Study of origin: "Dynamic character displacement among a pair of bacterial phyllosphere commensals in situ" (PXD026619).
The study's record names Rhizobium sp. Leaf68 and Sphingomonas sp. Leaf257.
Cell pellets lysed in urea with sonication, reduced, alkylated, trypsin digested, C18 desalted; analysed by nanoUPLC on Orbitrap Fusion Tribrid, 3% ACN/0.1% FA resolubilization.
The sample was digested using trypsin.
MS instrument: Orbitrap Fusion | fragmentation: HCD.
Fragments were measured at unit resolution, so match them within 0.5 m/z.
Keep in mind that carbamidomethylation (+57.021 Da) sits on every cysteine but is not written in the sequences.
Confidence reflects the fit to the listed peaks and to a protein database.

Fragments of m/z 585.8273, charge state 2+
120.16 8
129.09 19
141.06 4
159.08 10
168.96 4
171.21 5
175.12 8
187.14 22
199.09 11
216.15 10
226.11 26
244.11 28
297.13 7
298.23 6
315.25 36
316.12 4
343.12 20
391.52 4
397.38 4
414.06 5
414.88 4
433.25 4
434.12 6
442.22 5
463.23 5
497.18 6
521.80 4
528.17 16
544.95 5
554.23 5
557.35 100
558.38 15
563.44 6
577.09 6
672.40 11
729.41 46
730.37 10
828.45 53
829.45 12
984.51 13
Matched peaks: 557.35 y5 | 828.45 y8 | 729.41 y7 | 315.25 a4 | 244.11 b3 | 226.11 b3-H2O | 187.14 b2 | 343.12 b4 | 558.38 y5 13C | 984.51 y10 | 829.45 y8 13C | 672.40 y6 | 730.37 y7 13C | 159.08 a2 | 216.15 a3 | 175.12 y1 | 442.22 b5 | 168.96 b2-H2O
Top candidate: VSGVVGDPTLAR (secure, 99%)
Modifications: none
Monoisotopic mass: 1169.6404 Da
Error: -0.3 ppm
Matched intensity: 75%
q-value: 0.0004
Neutral mass: 1169.640 Da
Order not fixed by the main ion series: V1-S2, P8-A11